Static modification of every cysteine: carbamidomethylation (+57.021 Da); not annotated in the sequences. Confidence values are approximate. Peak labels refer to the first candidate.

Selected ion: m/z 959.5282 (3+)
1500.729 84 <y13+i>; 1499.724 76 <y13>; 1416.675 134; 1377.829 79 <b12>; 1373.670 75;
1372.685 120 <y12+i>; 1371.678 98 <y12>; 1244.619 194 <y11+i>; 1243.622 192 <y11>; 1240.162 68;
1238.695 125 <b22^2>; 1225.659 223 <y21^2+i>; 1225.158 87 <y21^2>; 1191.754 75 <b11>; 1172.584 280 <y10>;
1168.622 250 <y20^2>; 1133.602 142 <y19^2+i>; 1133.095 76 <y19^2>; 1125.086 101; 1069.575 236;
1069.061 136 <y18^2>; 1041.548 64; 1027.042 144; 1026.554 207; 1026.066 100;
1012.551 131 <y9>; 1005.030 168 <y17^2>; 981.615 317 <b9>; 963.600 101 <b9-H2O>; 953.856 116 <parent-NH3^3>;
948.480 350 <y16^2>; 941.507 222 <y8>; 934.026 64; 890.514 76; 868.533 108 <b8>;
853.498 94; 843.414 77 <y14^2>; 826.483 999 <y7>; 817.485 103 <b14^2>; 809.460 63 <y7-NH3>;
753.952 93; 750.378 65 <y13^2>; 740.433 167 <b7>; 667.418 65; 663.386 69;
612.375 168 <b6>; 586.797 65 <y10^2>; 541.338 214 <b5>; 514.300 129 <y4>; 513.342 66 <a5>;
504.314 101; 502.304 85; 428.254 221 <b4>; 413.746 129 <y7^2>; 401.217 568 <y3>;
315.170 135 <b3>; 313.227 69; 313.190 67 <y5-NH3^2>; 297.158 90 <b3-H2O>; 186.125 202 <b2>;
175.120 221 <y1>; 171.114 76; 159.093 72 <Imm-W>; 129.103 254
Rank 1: GKELLAQKLPLWQQACADPSKIPER (high)
Chemical formula: C128H210N36O37S
Calculated monoisotopic mass: 2875.5378 Da
Precursor mass error: +8.7 ppm
Protein: BAR/IMD domain-containing adapter protein 2 (BAIAP2, Q9UQB8)
Residues: 215-239
Precursor neutral mass: 2875.563 Da
Residues the ladder does not order: G1-K2, P10-L11, P19-K21, P23-E24

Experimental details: Source species: Homo sapiens. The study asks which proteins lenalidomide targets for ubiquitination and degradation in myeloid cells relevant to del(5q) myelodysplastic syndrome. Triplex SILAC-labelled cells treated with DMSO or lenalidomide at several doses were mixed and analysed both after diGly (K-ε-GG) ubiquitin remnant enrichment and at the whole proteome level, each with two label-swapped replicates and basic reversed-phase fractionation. The sample: extract: whole proteome; method: triplex SILAC (light/medium/heavy), basic reversed-phase fractionation, Q Exactive; silac mix: light DMSO, medium lenalidomide 1 uM, heavy lenalidomide 10 uM; fraction: 21. The proteins underwent trypsin digestion. Ions fragmented via HCD.